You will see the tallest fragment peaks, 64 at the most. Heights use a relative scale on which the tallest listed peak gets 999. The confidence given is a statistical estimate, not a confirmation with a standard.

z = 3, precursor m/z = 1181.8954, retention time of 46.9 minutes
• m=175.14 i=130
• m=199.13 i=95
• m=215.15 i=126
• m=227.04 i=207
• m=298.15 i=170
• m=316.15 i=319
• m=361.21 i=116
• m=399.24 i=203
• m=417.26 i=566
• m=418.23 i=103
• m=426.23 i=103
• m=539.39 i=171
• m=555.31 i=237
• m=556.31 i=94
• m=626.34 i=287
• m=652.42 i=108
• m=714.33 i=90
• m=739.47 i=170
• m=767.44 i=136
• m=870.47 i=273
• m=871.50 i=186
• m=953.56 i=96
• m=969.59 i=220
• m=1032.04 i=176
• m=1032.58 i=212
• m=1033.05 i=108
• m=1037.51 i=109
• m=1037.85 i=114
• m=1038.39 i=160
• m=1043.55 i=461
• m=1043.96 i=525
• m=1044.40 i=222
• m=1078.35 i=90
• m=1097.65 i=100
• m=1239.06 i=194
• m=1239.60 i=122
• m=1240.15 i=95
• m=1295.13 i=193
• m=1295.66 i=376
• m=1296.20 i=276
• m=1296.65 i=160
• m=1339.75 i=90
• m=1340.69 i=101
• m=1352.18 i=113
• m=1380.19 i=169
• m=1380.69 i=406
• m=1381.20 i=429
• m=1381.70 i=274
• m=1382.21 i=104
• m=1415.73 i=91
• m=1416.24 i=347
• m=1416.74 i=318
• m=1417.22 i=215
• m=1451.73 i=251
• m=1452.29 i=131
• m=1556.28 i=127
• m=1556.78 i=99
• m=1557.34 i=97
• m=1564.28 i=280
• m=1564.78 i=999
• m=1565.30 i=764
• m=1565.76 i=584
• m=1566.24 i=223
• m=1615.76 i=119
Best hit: no peptide assigned
Observed mass: 3542.664 Da

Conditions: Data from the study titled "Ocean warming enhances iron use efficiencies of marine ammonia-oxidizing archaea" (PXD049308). The sample comes from Nitrosopumilus maritimus SCM1. Conditions of this sample: strain: SCM1; material: whole cells; medium: trace metal clean medium with 1 mM ammonia. Digestion was done with trypsin. MS/MS acquired on Orbitrap Fusion. Fragment tolerance: 0.5 m/z.